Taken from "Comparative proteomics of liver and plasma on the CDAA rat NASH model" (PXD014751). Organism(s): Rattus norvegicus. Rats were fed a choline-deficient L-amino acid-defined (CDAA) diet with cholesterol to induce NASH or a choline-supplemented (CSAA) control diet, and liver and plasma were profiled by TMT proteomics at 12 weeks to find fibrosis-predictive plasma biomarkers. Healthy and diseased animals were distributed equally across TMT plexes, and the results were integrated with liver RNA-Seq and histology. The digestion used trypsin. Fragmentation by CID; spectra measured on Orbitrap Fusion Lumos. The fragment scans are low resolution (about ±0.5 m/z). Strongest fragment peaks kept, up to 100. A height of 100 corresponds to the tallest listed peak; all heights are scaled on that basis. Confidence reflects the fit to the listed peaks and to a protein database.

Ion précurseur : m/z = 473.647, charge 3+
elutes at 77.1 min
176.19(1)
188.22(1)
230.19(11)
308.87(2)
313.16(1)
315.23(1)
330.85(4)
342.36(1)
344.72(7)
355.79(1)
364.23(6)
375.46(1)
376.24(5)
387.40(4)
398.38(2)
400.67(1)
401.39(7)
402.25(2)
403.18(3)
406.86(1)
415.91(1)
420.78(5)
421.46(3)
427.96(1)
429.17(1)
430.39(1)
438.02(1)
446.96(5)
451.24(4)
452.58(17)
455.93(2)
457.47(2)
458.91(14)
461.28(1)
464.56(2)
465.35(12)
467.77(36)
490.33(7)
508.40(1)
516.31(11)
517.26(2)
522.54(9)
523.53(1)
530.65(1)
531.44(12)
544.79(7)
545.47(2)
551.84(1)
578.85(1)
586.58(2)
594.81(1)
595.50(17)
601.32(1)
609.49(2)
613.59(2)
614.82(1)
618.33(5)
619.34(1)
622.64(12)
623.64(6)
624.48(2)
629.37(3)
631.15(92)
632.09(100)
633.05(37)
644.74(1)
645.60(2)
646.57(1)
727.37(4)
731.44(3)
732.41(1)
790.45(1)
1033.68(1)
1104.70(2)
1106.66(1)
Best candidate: [+229.1629]-TAQVK[+229.1629]GK[+229.1629]
Assignment confidence: 35%
Could also be: [+229.1629]-TQIGK[+229.1629]GK[+229.1629] (prob. 20%); [+229.1629]-GTAGLK[+229.1629]GK[+229.1629] (prob. 5%)
Precursor neutral mass: 1417.919 Da
Assignments for the first candidate: {"y1 +K[+229.1629]": 376.24, "y6++": 544.79, "b4": 629.37, "b6++ +K[+229.1629]G": 522.54, "precursor-H2O+++": 467.77}